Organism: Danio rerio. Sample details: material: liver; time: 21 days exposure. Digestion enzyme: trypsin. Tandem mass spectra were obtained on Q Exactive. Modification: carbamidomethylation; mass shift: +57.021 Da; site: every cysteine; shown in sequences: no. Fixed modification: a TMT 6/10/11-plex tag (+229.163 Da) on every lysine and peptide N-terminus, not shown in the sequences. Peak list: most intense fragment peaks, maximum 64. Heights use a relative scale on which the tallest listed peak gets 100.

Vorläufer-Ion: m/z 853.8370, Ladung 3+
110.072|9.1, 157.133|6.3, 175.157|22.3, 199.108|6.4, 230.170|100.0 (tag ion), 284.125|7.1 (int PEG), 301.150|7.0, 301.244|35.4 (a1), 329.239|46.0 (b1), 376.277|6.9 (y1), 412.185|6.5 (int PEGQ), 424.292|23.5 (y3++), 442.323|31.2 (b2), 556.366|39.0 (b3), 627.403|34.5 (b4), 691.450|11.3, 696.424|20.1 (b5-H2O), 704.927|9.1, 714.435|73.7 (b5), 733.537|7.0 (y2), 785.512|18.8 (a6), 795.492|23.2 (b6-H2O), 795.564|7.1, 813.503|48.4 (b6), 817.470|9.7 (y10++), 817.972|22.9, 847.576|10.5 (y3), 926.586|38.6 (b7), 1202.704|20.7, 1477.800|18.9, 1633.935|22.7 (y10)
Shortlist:
- VLNASVIPEGQFIDNKK 0.99
Elemental formula: C108[13C]12H198N25[15N]3O32 | Calculated mass: 2558.5041 Da | Precursor error: -5.8 ppm | Bond coverage: 10 of 16 | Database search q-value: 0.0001 | Stretches of unproven order: P8-D14